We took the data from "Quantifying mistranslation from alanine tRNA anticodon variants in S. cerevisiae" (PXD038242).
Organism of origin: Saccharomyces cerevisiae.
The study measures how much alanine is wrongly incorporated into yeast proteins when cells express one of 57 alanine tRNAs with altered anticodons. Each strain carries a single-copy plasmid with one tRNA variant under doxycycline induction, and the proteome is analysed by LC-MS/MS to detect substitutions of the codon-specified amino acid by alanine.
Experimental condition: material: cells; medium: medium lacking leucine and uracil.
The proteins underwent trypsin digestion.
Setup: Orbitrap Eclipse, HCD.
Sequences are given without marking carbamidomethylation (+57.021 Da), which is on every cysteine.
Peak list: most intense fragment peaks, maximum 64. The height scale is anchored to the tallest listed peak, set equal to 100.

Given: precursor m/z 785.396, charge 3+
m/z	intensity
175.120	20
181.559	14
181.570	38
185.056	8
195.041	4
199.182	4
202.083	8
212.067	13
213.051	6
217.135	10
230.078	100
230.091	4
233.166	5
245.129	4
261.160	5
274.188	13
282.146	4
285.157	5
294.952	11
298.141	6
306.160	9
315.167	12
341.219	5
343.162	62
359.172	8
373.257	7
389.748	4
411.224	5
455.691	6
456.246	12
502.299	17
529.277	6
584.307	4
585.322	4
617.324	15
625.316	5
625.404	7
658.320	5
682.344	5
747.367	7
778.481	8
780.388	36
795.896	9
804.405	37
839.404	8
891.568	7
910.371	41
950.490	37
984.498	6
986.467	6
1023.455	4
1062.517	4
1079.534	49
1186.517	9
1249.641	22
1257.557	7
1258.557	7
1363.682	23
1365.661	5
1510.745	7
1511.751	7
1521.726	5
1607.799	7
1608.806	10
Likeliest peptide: DNIIFGSPFNK[Acetyl]EK[Acetyl]YDEVVR [90%]
Modifications: acetylation on K11 and acetylation on K13 | Chemical formula: C107H160N26O34 | Calculated mass: 2353.1590 Da | Bond coverage: 15 of 18 | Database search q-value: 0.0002 | From protein: Oligomycin resistance ATP-dependent permease YOR1 (YOR1, P53049) | Position in protein: 666-684 | Species: Saccharomyces cerevisiae | Neutral mass: 2353.166 Da | Order not shown by the fragments: D1-N2, F5-S7
Explained peaks: b2 230.078, b3 343.162, y8 1079.534, y7 950.490, y12++ 804.405, y6 780.388, y10 1363.682, y9 1249.641, y1 175.120, y4 502.299, y5 617.324, y2 274.188, b2-H2O 212.067, b4 456.246, a3 315.167, internal PF-CO 217.135, y12 M+1 1608.806, y12-NH3++ 795.896, y13-NH3++ 839.404, internal PFN 359.172, a2 202.083, y3 373.257, y11 M+1 1511.751, y11 1510.745, b7 747.367, y12 1607.799, b2-NH3 213.051, internal PFNK[Acetyl] 529.277, y9++ 625.316, internal NK[Acetyl] 285.157, internal IF-CO 233.166, y10++ 682.344, internal IF 261.160, internal NII 341.219, internal PFNK[Acetyl]E 658.320, internal NK[Acetyl]EK[Acetyl] 584.307, internal PF 245.129, y8-NH3 1062.517